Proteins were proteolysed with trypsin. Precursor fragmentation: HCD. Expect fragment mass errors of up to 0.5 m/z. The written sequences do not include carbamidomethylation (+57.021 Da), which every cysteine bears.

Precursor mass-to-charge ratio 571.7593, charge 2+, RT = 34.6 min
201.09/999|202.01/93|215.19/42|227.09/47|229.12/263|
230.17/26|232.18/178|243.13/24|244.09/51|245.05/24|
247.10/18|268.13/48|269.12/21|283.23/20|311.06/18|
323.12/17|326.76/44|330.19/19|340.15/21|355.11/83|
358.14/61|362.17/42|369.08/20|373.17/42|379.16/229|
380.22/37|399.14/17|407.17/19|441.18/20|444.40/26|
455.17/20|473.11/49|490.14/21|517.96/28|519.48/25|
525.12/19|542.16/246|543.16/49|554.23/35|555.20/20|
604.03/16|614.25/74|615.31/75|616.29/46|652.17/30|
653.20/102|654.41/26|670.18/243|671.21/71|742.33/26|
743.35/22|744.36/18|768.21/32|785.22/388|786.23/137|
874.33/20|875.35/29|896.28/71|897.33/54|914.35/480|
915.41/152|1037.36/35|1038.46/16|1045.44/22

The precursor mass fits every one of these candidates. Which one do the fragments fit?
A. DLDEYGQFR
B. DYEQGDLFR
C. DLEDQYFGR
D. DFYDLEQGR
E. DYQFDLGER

Option C, DLEDQYFGR. Matched b and y ion counts: 4 for A, 0 for B, 9 for C, 4 for D and 3 for E.

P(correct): 0.99
Marked peaks:
a2+	201.09
b2+	229.12
y2+	232.18
b3-H2O+	340.15
b3+	358.14
y3-NH3+	362.17
y3+	379.16
y3+ M+1	380.22
b4-H2O+	455.17
b4+	473.11
y4+	542.16
y4+ M+1	543.16
y5-NH3+	653.20
y5+	670.18
y5+ M+1	671.21
y6-NH3+	768.21
y6+	785.22
y6+ M+1	786.23
y7-H2O+	896.28
y7+	914.35
y7+ M+1	915.41